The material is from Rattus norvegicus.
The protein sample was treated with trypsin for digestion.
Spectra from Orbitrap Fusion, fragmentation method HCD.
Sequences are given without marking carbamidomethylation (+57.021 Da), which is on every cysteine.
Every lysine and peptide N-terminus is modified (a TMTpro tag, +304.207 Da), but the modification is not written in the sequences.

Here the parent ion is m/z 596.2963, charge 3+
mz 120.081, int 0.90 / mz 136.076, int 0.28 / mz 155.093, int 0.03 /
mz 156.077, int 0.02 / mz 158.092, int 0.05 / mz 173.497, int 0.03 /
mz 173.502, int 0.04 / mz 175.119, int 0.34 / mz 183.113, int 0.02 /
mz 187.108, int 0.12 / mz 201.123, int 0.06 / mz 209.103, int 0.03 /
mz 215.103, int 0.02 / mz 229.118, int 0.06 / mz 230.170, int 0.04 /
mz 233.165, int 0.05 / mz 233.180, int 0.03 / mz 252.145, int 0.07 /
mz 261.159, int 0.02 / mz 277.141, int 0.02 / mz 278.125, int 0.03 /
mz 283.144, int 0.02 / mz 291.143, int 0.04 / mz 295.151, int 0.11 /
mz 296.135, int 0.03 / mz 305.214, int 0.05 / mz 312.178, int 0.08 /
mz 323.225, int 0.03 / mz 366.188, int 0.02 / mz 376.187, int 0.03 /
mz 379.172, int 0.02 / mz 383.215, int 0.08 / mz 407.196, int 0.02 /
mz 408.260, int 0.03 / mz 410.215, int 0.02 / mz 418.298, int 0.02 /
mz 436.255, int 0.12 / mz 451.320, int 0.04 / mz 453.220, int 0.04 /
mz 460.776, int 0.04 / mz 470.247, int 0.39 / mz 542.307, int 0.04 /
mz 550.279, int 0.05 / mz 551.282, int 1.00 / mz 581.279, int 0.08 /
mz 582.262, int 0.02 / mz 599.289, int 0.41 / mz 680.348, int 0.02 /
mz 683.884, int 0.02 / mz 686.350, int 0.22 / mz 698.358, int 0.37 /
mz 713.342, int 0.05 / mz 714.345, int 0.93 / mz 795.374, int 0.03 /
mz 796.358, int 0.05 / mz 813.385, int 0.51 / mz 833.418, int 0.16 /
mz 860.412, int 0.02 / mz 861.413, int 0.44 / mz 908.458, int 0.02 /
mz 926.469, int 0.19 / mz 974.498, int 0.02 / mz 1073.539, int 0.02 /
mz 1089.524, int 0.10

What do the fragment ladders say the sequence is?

Neutral mass 1785.867 Da (precursor m/z 596.2963, 3+).

The y series goes from the C-terminus, and its starting value is water plus a proton (19.018):
y1 175.119: +156.101 = R
y2 312.178: +137.059 = H
y3 383.215: +71.037 = A
y4 470.247: +87.032 = S
y5 599.289: +129.042 = E
y6 698.358: +99.069 = V
y7 813.385: +115.027 = D
y8 926.469: +113.084 = L/I
y9 1073.539: +147.070 = F
Last y ion to whole peptide (MH+): 713.34 = an unresolved gap

b series | from N-terminus | start H+ (1.007):
b1 436.255: +435.248 = M with the terminal +304.21
b2 551.282: +115.027 = D
b3 714.345: +163.063 = Y
b4 861.413: +147.068 = F
b5 974.498: +113.085 = L/I
b6 1089.524: +115.026 = D

The match is MDYFLDVESAHR (calculated mass 1785.868 Da). Note that the steps do not separate L from I.

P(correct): 99%
Annotated peaks: 120.08 [imm. F] | 136.08 [imm. Y] | 158.09 [y1-NH3] | 175.12 [y1] | 187.11 [internal-DV-CO] | 201.12 [internal-LD-CO] | 209.10 [internal-AH] | 215.10 [internal-DV] | 229.12 [internal-LD] | 233.17 [internal-FL-CO] | 261.16 [internal-FL] | 278.13 [internal-SAH-H2O] | 291.14 [y5-H2O++] | 295.15 [y2-NH3] | 296.14 [internal-SAH] | 305.21 [intact tag] | 312.18 [y2] | 366.19 [y3-NH3] | 376.19 [internal-FLD] | 383.22 [y3] | 407.20 [y7++] | 408.26 [a1] | 436.26 [b1] | 453.22 [y4-NH3] | 470.25 [y4] | 551.28 [b2] | 581.28 [y5-H2O] | 582.26 [y5-NH3] | 599.29 [y5] | 680.35 [y6-H2O] | 686.35 [a3] | 698.36 [y6] | 714.35 [b3] | 795.37 [y7-H2O] | 796.36 [y7-NH3] | 813.39 [y7] | 833.42 [a4] | 861.41 [b4] | 908.46 [y8-H2O] | 926.47 [y8] | 974.50 [b5] | 1073.54 [y9] | 1089.52 [b6]